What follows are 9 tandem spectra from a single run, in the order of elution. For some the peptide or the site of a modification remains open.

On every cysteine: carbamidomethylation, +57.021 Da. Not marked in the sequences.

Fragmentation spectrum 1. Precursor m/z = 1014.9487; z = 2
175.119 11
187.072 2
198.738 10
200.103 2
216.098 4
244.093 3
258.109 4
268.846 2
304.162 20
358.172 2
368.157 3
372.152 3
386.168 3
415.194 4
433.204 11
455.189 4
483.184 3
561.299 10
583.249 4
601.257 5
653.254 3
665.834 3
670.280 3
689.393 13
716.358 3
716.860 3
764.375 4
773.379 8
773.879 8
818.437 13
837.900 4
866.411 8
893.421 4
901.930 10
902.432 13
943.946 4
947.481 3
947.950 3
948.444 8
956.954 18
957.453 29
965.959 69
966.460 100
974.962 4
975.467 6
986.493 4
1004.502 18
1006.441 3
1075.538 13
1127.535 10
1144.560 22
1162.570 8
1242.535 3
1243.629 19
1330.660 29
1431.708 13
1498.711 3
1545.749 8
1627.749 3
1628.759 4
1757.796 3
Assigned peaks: 175.12 -> y1, 304.16 -> y2, 433.20 -> y3, 561.30 -> y4, 689.39 -> y5, 818.44 -> y6, 947.48 -> y7, 1004.50 -> y8, 1075.54 -> y9, 1242.54 -> y10, 200.10 -> b3, 386.17 -> b5, 601.26 -> b7, 415.19 -> y3-H2O, 986.49 -> y8-H2O, 1144.56 -> y10-H3PO4, 1243.63 -> y11-H3PO4, 1330.66 -> y12-H3PO4, 665.83 -> y12-H3PO4²⁺, 1431.71 -> y13-H3PO4, 716.36 -> y13-H3PO4²⁺, 1545.75 -> y14-H3PO4, 773.38 -> y14-H3PO4²⁺, 837.90 -> y15-H3PO4²⁺, 866.41 -> y16-H3PO4²⁺, 901.93 -> y17-H3PO4²⁺, 368.16 -> b5-H2O, 483.18 -> b6-NH3, 583.25 -> b7-H2O, 670.28 -> b8-H2O, 1498.71 -> b16-H3PO4, 1627.75 -> b17-H3PO4, 358.17 -> a5, 965.96 -> precursor-H3PO4²⁺, 1006.44 -> precursor-NH3²⁺, 187.07 -> int. GE, 216.10 -> int. NT, 244.09 -> int. EN, 258.11 -> int. AGE, 372.15 -> int. AGEN, 716.86 -> y13-H3PO4²⁺ 13C, 773.88 -> y14-H3PO4²⁺ 13C, 902.43 -> y17-H3PO4²⁺ 13C, 966.46 -> precursor-H3PO4²⁺ 13C, 1628.76 -> b17-H3PO4 13C
Proposed sequence: GAAGENTSVS[Phospho]AGEEKKEER
Probability correct: 80%
Other candidates: GAAGENTS[Phospho]VSAGEEKKEER, 20%
Protein match: Testis-specific Y-encoded-like protein 5 (TSPYL5, Q86VY4)

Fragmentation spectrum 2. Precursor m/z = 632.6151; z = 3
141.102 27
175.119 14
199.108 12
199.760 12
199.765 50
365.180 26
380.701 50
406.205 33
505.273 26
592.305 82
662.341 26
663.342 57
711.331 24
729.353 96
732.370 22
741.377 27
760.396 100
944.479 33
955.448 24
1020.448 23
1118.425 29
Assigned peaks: 175.12 -> y1, 406.21 -> y4, 505.27 -> y5, 592.31 -> y6, 663.34 -> y7, 760.40 -> y8, 380.70 -> y8²⁺, 944.48 -> y10, 711.33 -> y14²⁺, 662.34 -> y14-H3PO4²⁺, 741.38 -> y16-H3PO4²⁺, 1118.43 -> b12-H2O, 199.11 -> int. TP
Proposed sequence: GGSDGTPRGS[Phospho]PSPASVSSGR
Probability correct: 90%
Modified residues: phosphorylation on S10
Calculated mass: 1894.8170 Da
Protein match: Serine/threonine-protein kinase A-Raf (ARAF, P10398)

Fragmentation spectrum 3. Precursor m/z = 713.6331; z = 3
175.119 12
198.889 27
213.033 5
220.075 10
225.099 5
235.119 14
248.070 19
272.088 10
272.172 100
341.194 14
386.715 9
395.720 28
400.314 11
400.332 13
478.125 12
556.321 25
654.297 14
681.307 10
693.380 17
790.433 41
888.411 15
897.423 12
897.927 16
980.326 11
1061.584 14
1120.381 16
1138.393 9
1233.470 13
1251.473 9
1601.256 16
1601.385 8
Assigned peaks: 175.12 -> y1, 272.17 -> y2, 654.30 -> y5, 888.41 -> y7, 248.07 -> b2, 478.13 -> b4, 980.33 -> b8, 1138.39 -> b10, 1251.47 -> b11, 341.19 -> y3-H3PO4, 556.32 -> y5-H3PO4, 693.38 -> y6-H3PO4, 790.43 -> y7-H3PO4, 395.72 -> y7-H3PO4²⁺, 1061.58 -> y10-H3PO4, 897.42 -> y16-H3PO4²⁺, 1120.38 -> b10-H2O, 1233.47 -> b11-H2O, 220.08 -> a2, 225.10 -> int. SH, 235.12 -> int. PH, 897.93 -> y16-H3PO4²⁺ 13C
Proposed sequence: SCDDFSHMGTLPHSKS[Phospho]PR
Probability correct: 99%
Modified residues: phosphorylation on S16
Calculated mass: 2137.8711 Da
Protein match: Breast cancer anti-estrogen resistance protein 3 (BCAR3, O75815)

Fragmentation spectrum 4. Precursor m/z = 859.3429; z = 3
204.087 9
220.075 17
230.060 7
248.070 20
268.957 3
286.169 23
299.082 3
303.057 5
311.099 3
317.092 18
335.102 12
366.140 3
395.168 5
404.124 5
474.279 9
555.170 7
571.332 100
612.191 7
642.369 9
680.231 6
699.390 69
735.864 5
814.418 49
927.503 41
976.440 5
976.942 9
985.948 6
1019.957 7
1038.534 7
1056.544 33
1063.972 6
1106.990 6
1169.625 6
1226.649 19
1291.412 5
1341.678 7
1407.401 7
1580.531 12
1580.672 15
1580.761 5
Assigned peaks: 474.28 -> y5, 571.33 -> y6, 286.17 -> y6²⁺, 642.37 -> y7, 699.39 -> y8, 814.42 -> y9, 927.50 -> y10, 1056.54 -> y11, 1169.63 -> y12, 1226.65 -> y13, 1341.68 -> y14, 735.86 -> y15²⁺, 248.07 -> b2, 335.10 -> b3, 680.23 -> b8, 1407.40 -> b15, 1038.53 -> y11-H2O, 230.06 -> b2-H2O, 317.09 -> b3-H2O, 404.12 -> b4-H2O, 220.08 -> a2
Proposed sequence: CSSSSGGGSS[Phospho]GDEDGLELDGAPGGGKR
Probability correct: 45%
Other candidates: CSSSSGGGS[Phospho]SGDEDGLELDGAPGGGKR, 45%
Protein match: Protein RCC2 (RCC2, Q9P258)

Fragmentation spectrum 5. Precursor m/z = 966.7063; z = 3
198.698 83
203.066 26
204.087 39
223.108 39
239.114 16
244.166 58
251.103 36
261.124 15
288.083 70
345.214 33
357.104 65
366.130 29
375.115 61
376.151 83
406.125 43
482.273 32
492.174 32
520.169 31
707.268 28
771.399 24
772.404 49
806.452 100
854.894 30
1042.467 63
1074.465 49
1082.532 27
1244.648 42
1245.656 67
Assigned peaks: 244.17 -> y2, 345.21 -> y3, 482.27 -> y4, 806.45 -> y7, 1082.53 -> y9, 288.08 -> b3, 375.12 -> b4, 1074.47 -> y18-H3PO4²⁺, 357.10 -> b4-H2O, 520.17 -> b5-H2O, 203.07 -> int. DS, 223.11 -> int. SY-CO, 239.11 -> int. HT, 251.10 -> int. SY, 261.12 -> int. PY, 366.13 -> int. DSY, 376.15 -> int. YDP, 406.13 -> int. EEM[Oxidation]
Proposed sequence: DGDSYDPYDFS[Phospho]DTEEEM[Oxidation]PQVHTPK
Probability correct: 55%
Other candidates: DGDSYDPYDFSDT[Phospho]EEEM[Oxidation]PQVHTPK, 30%; none of these, 15%
Protein match: DNA replication licensing factor MCM3 (MCM3, P25205)

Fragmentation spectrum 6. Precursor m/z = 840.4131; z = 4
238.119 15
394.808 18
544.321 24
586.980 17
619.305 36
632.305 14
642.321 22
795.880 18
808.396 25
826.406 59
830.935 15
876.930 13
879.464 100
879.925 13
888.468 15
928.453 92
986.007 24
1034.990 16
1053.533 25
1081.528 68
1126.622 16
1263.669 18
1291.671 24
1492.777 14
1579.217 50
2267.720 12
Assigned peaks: 544.32 -> y5, 1126.62 -> y10, 795.88 -> y14²⁺, 879.93 -> y16²⁺, 928.45 -> y17²⁺, 619.31 -> y17³⁺, 1053.53 -> y30³⁺, 826.41 -> b8, 1081.53 -> b11, 1291.67 -> b13, 642.32 -> y6-NH3, 1492.78 -> y14-H3PO4, 830.94 -> y16-H3PO4²⁺, 879.46 -> y17-H3PO4²⁺, 808.40 -> b8-H2O, 1263.67 -> a13
Proposed sequence: EAGSRDPLPSAPLPDPPAPAES[Phospho]PKELDLGAQR
Probability correct: 90%
Modified residues: phosphorylation on S22
Calculated mass: 3357.6242 Da
Protein match: Centromere protein V-like protein 3 (CENPVL3, A0A0U1RRI6)

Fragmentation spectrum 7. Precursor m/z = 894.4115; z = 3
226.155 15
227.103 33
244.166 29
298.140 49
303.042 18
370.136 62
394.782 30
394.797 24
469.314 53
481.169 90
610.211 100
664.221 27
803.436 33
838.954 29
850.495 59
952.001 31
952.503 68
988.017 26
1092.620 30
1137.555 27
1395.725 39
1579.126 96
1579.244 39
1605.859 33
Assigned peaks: 244.17 -> y2, 469.31 -> y4, 850.50 -> y7, 1092.62 -> y9, 1395.73 -> y12, 1605.86 -> y14, 803.44 -> y14²⁺, 838.95 -> y15²⁺, 952.00 -> y17²⁺, 226.16 -> y2-H2O, 481.17 -> b5-H3PO4, 610.21 -> b6-H3PO4, 227.10 -> int. PE, 298.14 -> int. EAP, 952.50 -> y17²⁺ 13C
Proposed sequence: [Gln->pyro-Glu]-QDGS[Phospho]QEAPEAPLSSELEPFHPKPK
Probability correct: 90%
Modified residues: cyclisation to pyroglutamate on the N-terminus and phosphorylation on S4
Calculated mass: 2680.2058 Da
Protein match: Mediator of DNA damage checkpoint protein 1 (MDC1, Q14676)

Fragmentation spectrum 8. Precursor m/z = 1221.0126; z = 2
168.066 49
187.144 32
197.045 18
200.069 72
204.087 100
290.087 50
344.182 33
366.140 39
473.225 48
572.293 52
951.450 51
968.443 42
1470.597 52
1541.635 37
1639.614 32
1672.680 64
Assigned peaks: 1639.61 -> y15, 344.18 -> b3, 473.23 -> b4, 572.29 -> b5, 968.44 -> y10-H3PO4, 1470.60 -> y14-H3PO4, 1541.64 -> y15-H3PO4, 1672.68 -> y16-H3PO4, 187.14 -> a2
Proposed sequence: TLEEVVMAEEEDEGTDRPGS[Phospho]PA
Probability correct: 85%
Other candidates: none of these, 15%
Modified residues: phosphorylation on S20
Calculated mass: 2439.9989 Da
Protein match: SAC3 domain-containing protein 1 (SAC3D1, A6NKF1)

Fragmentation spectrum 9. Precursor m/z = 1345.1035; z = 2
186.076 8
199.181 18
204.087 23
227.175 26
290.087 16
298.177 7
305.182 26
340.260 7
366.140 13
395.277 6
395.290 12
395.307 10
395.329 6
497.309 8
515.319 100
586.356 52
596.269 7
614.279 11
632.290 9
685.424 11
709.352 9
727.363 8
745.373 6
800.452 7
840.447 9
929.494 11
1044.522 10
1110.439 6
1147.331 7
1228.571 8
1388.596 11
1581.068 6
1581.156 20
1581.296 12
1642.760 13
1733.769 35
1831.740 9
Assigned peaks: 305.18 -> y3, 515.32 -> y5, 586.36 -> y6, 685.42 -> y7, 800.45 -> y8, 929.49 -> y9, 1044.52 -> y10, 1831.74 -> y16, 227.18 -> b2, 340.26 -> b3, 497.31 -> y5-H2O, 1228.57 -> y12-H3PO4, 1388.60 -> y13-H3PO4, 1733.77 -> y16-H3PO4, 840.45 -> b9-H2O, 199.18 -> a2, 298.18 -> int. PLS
Proposed sequence: LILTDSGSAPTFCS[Phospho]DDEDVAPLSAK
Probability correct: 95%
Modified residues: phosphorylation on S14
Calculated mass: 2688.1878 Da
Protein match: Protein FAM193A (FAM193A, P78312)

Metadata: Sample species: Homo sapiens. The study examines how the DNA double strand break inducer etoposide changes phosphorylation of the NF-kB subunit RelA and its binding partners over time in U2OS cells. HA-RelA was immunoprecipitated from cells treated with etoposide for 30, 60 or 120 min or with DMSO vehicle, with three biological replicates each. Phosphopeptides were then quantified label-free. The sample: strain: U2OS; material: cells; genotype: stable HA-RelA expression; treatment: etoposide; dose: 50 µM; time: 30 min; medium: DMEM with 10% FBS; extract: anti-HA RelA immunoprecipitation, TiO2 phosphopeptide enrichment. For digestion, trypsin was used. Acquisition: HCD on Q Exactive HF.